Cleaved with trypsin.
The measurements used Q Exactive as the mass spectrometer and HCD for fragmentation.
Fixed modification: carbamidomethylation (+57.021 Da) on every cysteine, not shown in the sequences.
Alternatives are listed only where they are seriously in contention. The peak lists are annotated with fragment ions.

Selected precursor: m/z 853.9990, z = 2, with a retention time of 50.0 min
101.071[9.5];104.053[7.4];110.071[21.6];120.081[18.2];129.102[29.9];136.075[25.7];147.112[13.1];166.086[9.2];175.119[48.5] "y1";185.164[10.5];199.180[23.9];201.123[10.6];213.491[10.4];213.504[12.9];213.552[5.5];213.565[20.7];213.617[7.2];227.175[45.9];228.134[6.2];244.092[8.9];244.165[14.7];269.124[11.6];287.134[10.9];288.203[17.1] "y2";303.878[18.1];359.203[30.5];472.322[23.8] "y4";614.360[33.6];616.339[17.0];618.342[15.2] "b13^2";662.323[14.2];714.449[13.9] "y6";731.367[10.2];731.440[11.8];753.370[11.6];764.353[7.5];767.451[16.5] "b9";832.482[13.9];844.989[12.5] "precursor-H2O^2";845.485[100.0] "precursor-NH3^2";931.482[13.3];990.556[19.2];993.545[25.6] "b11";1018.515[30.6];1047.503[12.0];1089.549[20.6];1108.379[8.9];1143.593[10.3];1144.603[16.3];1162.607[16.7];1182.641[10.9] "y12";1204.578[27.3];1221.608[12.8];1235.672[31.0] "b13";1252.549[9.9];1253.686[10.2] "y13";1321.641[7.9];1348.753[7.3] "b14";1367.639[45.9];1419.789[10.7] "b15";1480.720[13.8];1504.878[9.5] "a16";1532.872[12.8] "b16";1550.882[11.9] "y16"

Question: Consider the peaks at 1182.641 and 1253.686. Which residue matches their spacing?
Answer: Spacing 71.045 -> alanine (A), residue mass 71.037.

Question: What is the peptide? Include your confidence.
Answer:
#1 RALIAGGGAPEIELALR: 99%

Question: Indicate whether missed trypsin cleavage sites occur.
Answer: n = 1; after R1.

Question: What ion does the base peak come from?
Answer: The peak at m/z 845.485 belongs to precursor-NH3^2, i.e. the whole peptide after loss of ammonia.

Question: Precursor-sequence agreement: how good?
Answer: The theoretical m/z is 853.9992, which gives an error of -0.3 ppm.

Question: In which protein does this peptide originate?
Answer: T-complex protein 1 subunit delta (CCT4, P50991), residues 419 to 435.